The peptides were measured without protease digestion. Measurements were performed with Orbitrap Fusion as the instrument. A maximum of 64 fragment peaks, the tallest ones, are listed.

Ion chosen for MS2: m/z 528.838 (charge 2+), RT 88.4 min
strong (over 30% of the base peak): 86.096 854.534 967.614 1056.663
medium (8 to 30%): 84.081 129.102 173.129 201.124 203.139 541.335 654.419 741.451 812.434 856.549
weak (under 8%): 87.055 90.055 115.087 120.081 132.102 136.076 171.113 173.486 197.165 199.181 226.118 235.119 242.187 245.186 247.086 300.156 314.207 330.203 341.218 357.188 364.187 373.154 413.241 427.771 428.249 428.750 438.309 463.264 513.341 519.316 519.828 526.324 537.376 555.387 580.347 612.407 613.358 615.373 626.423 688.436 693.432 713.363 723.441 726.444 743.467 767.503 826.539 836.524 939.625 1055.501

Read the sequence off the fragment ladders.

For the precursor at m/z 528.838 in charge state 2+, the neutral mass is 1055.661 Da.

y-ion ladder, read starting at the C-terminus, from H2O plus a proton (19.018):
y1 90.055: +71.037 = A
y2 203.139: +113.084 = L/I
y(n) 615.373: +412.234 = unidentified residues
y(n) 743.467: +128.094 = K
y(n) 856.549: +113.082 = L/I
Step from the last y ion to MH+: 200.12 = a gap, perhaps L/I + S, or T + V

b series, N-terminal residue first, counted from a proton (1.007):
b2 201.124: +200.117 = a gap, perhaps L/I + S, or T + V
b3 314.207: +113.083 = L/I
b5 555.387: +241.180 = a gap, perhaps K + L/I
b6 612.407: +57.020 = G
b7 741.451: +129.044 = E
b8 854.534: +113.083 = L/I
b9 967.614: +113.080 = L/I
From the last b ion to the whole peptide (MH+, less water): 71.04 = A

The complement of y 615.373 lies 113.08 from b 555.387: L/I

Together the steps give [200.117]LKLGELLA, with each open stretch written as its mass. Each L may be isoleucine.

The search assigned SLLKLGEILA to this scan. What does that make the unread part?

SL accounts for the 200.117 gap (calc. 200.116).
Total: 1055.659 Da calculated, 1055.661 Da from the precursor.

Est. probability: 99%
Explained peaks:
ion	m/z
immonium K-NH3	84.081
immonium L/I	86.096
y1	90.055
LG internal	171.113
a2	173.129
b2	201.124
y2	203.139
LK internal	242.187
LGE internal	300.156
b3	314.207
LGEI internal	413.241
b8^2	427.771
KLGE internal	428.249
parent-H2O^2	519.828
b5-H2O	537.376
b5	555.387
b6	612.407
y6	615.373
b7-H2O	723.441
y7-NH3	726.444
b7	741.451
y7	743.467
a8	826.539
b8-H2O	836.524
b8	854.534
y8	856.549
a9	939.625
b9	967.614
parent	1056.663